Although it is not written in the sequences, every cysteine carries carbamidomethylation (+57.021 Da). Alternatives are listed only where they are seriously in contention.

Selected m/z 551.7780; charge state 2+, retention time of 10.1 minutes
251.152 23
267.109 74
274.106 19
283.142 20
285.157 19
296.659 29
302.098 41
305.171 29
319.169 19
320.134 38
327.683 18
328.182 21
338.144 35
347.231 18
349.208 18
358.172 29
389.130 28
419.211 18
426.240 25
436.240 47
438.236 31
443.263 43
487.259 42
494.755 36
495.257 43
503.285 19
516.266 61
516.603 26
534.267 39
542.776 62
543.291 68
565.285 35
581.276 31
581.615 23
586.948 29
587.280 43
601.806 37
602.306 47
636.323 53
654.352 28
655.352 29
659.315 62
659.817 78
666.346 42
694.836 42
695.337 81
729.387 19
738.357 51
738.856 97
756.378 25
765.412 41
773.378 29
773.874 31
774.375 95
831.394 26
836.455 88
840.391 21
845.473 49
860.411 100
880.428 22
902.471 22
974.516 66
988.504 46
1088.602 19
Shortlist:
1) EHAVYGEAVK (confident, 99%)
PTMs: none; Calculated mass: 1101.5455 Da; Precursor mass error: -3.6 ppm; Explained intensity: 18%; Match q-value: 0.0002; Neutral mass: 1101.541 Da; Order not shown by the fragments: G6-K10
Assignments: {"503.285": "y5", "666.346": "y6", "765.412": "y7", "836.455": "y8", "487.259": "y9(2+)", "267.109": "b2", "338.144": "b3", "320.134": "b3-H2O", "419.211": "b4-H2O", "542.776": "precursor-H2O(2+)"}

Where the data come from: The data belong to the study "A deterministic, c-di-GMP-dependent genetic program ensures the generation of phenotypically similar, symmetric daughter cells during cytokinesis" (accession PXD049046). Sample origin: Myxococcus xanthus. The enzyme used for digestion was trypsin. Spectra were recorded on Orbitrap Exploris 480 using HCD fragmentation.